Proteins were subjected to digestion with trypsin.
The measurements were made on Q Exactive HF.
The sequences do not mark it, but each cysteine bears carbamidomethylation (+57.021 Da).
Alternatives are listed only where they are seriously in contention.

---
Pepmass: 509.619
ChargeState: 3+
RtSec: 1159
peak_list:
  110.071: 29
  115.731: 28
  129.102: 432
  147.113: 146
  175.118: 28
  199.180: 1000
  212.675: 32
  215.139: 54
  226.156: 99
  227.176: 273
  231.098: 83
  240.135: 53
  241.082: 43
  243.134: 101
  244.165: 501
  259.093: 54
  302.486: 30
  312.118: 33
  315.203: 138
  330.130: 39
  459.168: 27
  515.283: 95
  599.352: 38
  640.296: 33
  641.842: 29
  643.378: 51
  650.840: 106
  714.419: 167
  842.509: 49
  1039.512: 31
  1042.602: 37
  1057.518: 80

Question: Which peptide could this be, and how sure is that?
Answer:
* LLEEAEKAKAEAPK	0.99

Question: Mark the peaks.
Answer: 129.102 [y1-H2O] | 147.113 [y1] | 199.180 [a2] | 215.139 [int LE-CO] | 226.156 [y2-H2O] | 227.176 [b2] | 231.098 [int EE-CO] | 241.082 [int EE-H2O] | 243.134 [int LE] | 244.165 [y2] | 259.093 [int EE] | 312.118 [int EEA-H2O] | 315.203 [y3] | 330.130 [int EEA] | 515.283 [y5] | 641.842 [y12-H2O^2] | 643.378 [y6] | 650.840 [y12^2] | 714.419 [y7] | 842.509 [y8]

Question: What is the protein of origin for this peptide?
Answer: Membrane protein insertase YidC (yidC, A0AAD3ZX60, Microbacterium maritypicum), residues 326 to 339 (shared; other genes: 1).

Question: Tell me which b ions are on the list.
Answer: b2.